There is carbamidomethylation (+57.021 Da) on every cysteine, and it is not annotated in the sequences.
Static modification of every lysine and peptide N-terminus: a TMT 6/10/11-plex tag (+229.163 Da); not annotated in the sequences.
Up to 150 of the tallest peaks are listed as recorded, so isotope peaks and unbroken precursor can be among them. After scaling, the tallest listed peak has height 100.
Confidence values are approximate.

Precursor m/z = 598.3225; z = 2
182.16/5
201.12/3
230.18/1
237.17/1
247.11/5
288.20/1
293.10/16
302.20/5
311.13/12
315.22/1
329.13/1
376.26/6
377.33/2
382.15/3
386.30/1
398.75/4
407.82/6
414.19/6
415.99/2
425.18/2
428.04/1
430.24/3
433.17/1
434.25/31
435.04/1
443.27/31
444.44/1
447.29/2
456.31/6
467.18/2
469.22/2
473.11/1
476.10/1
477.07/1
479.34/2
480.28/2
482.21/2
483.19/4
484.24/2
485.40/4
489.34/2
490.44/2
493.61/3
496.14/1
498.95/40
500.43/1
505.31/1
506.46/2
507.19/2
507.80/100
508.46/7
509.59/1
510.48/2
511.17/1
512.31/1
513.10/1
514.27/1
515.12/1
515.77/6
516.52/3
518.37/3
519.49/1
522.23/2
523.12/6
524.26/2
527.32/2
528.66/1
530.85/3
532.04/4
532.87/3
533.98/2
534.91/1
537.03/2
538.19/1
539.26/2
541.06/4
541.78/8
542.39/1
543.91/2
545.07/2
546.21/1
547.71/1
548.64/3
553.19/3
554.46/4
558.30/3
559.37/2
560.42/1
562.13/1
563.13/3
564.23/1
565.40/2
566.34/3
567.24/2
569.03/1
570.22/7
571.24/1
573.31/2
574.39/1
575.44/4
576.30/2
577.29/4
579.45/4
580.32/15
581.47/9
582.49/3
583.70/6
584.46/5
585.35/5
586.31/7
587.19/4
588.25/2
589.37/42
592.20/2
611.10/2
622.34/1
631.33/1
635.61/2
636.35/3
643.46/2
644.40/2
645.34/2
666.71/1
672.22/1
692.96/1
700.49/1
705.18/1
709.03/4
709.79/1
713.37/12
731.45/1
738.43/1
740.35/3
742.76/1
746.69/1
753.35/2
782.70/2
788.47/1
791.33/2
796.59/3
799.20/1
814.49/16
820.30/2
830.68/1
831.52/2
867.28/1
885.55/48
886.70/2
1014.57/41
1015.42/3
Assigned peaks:
182.16 y1
293.10 y2-H2O
311.13 y2
382.15 y3
456.31 b2
483.19 y4
484.24 y4 isotope
589.37 p-H2O++
713.37 b4
740.35 y6
814.49 b5
885.55 b6
886.70 b6 isotope
1014.57 b7
1015.42 b7 isotope
Interpretation: LIEQTAEY
Match confidence: near certain, 99%
Modifications: only the fixed ones | Calculated monoisotopic mass: 1194.6335 Da | Share of listed intensity explained: 29% | Bond coverage: 5 of 7 | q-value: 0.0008 | Taxon: Rattus norvegicus | Order taken from the database: L1-I2, E3-Q4

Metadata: Source species: Rattus norvegicus. Cleavage enzyme: trypsin. Fragmentation was carried out by CID, with Orbitrap Fusion Lumos as the instrument. Low-resolution MS/MS; allow 0.5 m/z on fragment masses.